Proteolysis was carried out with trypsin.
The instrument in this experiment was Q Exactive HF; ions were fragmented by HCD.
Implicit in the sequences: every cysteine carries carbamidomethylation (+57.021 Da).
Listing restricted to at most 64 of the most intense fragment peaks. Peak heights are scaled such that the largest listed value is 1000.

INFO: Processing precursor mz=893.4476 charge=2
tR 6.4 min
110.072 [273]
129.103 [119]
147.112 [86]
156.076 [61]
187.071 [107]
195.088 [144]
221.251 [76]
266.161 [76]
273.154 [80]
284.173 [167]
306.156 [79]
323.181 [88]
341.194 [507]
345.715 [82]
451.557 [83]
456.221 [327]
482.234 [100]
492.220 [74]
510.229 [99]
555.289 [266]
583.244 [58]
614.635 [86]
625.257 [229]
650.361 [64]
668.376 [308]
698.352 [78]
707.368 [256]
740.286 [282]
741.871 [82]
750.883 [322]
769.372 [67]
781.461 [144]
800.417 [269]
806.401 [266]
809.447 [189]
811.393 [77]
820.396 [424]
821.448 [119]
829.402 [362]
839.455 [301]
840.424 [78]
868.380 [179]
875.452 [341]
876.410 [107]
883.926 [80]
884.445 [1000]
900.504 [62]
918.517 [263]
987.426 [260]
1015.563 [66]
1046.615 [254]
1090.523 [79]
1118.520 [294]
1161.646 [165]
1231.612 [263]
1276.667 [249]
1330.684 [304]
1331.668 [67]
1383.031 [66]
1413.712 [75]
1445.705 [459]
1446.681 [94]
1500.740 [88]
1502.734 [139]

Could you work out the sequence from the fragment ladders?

Given a precursor m/z of 893.4476 and a charge of 2+, the neutral mass equals 1784.881 Da.

Beginning at water plus a proton (19.018), read the y ions from the C-terminus:
y1 147.112: +128.094 = K
y2 284.173: +137.061 = H
y3 341.194: +57.021 = G
y4 456.221: +115.027 = D
y5 555.289: +99.068 = V
y6 668.376: +113.087 = L/I
y7 781.461: +113.085 = L/I
y8 918.517: +137.056 = H
y9 1046.615: +128.098 = K
y10 1161.646: +115.031 = D
y11 1276.667: +115.021 = D
y12 1413.712: +137.045 = H
From: last y ion; to: whole peptide (MH+); difference: 372.18 = a gap consistent with W + W

Starting from a proton (1.007), the b series reads from the N-terminus:
b(n) 187.071: +186.064 = a gap (could be W, or A + D, or E + G, in either order)
b(n) 510.229: +323.158 = a gap (could be H + W, in either order)
b(n) 625.257: +115.028 = D
b(n) 740.286: +115.029 = D
b(n) 868.380: +128.094 = K
b(n) 1118.520: +250.140 = a gap (could be H + L/I, in either order)
b(n) 1231.612: +113.092 = L/I
b(n) 1330.684: +99.072 = V
b(n) 1445.705: +115.021 = D
b(n) 1502.734: +57.029 = G
Last b ion to MH+ minus water: 265.14 = a gap (could be H + K, in either order)

The complement of y 1413.712 lies 186.11 from b 187.071: a gap (could be S + V, in either order)

So far the sequence reads (186.064 Da)(186.11 Da)HDDKHLLVDGHK, with masses in place of the unread parts. L is written for L/I.

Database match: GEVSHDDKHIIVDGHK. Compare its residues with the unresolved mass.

186.064 = GE (calculated 186.064)
186.11 = VS (calculated 186.100)
The whole peptide comes to 1784.881 Da, against 1784.881 measured.

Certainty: secure, 99%
Fragment annotation: 110.072: imm. H, 129.103: y1-18, 147.112: y1, 187.071: b2, 195.088: GH internal, 266.161: y2-18, 284.173: y2, 323.181: y3-18, 341.194: y3, 456.221: y4, 482.234: a5, 492.220: b5-18, 510.229: b5, 555.289: y5, 625.257: b6, 650.361: y6-18, 668.376: y6, 707.368: y12^2, 740.286: b7, 741.871: y13-18^2, 750.883: y13^2, 781.461: y7, 800.417: y14^2, 811.393: b15-18^2, 820.396: b15^2, 868.380: b8, 884.445: parent-18^2, 900.504: y8-18, 918.517: y8, 987.426: b9-18, 1046.615: y9, 1090.523: a10, 1118.520: b10, 1161.646: y10, 1231.612: b11, 1276.667: y11, 1330.684: b12, 1413.712: y12, 1445.705: b13, 1502.734: b14